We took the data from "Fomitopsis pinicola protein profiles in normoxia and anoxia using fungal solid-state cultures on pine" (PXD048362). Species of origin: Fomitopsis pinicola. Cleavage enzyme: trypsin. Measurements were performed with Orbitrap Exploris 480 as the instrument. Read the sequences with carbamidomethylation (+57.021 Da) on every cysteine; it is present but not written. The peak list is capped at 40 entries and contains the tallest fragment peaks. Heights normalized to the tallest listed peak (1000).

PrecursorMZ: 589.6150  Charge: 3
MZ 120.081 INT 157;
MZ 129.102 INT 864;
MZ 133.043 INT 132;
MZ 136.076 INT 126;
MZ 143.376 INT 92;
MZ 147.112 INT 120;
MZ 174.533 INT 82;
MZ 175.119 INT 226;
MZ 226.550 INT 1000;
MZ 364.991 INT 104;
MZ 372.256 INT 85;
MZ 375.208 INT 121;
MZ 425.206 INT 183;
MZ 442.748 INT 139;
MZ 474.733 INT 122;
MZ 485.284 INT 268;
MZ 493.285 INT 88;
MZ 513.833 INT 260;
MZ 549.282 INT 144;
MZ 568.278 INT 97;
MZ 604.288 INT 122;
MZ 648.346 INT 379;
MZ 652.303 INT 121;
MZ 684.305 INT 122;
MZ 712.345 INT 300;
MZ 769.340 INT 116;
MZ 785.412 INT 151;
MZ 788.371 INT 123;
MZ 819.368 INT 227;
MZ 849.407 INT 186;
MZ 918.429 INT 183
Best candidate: KTGICGSDVHYM[Oxidation]VAGR
Confidence: secure
Other candidates: none in contention
Precursor error: -0.5 ppm
Explained intensity: 46%
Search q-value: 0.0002
Residues whose order the peaks leave open: K1-T2, G3-I4, G6-D8, M12-G15
Assigned peaks: 133.043 (immonium C(cam)), 136.076 (immonium Y), 175.119 (y(1)), 425.206 (y(7) 2+), 474.733 (y(8) 2+), 485.284 (y(5)-CH4SO), 549.282 (y(5)), 604.288 (y(11) 2+), 648.346 (y(6)-CH4SO), 684.305 (y(12) 2+), 712.345 (y(6)), 769.340 (y(14) 2+), 785.412 (y(7)-CH4SO), 819.368 (b(8)), 849.407 (y(7)), 918.429 (b(9))